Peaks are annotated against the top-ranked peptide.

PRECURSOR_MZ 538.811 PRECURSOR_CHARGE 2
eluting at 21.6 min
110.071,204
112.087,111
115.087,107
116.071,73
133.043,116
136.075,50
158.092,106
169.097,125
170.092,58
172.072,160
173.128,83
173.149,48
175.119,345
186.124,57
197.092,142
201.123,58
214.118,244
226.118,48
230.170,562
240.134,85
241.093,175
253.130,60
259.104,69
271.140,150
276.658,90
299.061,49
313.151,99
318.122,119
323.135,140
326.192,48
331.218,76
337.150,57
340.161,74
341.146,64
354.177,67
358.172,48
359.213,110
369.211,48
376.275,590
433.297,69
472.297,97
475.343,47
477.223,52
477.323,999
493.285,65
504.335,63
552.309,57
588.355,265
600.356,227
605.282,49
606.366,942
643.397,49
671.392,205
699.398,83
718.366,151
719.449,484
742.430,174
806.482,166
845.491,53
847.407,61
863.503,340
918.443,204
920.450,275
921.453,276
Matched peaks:
- 376.275: y1 +K[TMT6plex]
- 477.323: y2 +T
- 606.366: y3 +E
- 719.449: y4 +L
- 806.482: y5 +S
- 863.503: y6 +G
- 214.118: b2 +VN
- 271.140: b3 +G
- 358.172: b4 +S
- 588.355: y3-H2O
- 845.491: y6-H2O
- 197.092: b2-NH3
- 253.130: b3-H2O
- 340.161: b4-H2O
- 341.146: b4-NH3
- 186.124: a2
- 172.072: internal-NG
- 173.128: internal-SL-CO
- 201.123: internal-SL
- 241.093: internal-NGS-H2O
- 259.104: internal-NGS
- 230.170: whole tag
ID: VNGSLETK[TMT6plex] - 0.99
Elemental formula: C43[13C]4H82N11[15N]O16 | Monoisotopic mass: 1075.6076 Da | Explained intensity: 56% | Bond coverage: 6 of 7 | Protein match: Non-selective voltage-gated ion channel VDAC1 (Vdac1, Q60932) | Protein positions: 67-74

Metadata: The origin of the sample is Mus musculus. Sample conditions: strain: C57BL/6N; sex: male and female mixed in TMT set. The protease here was trypsin. Peptides were fragmented with HCD and the spectra were recorded on Orbitrap Exploris 240.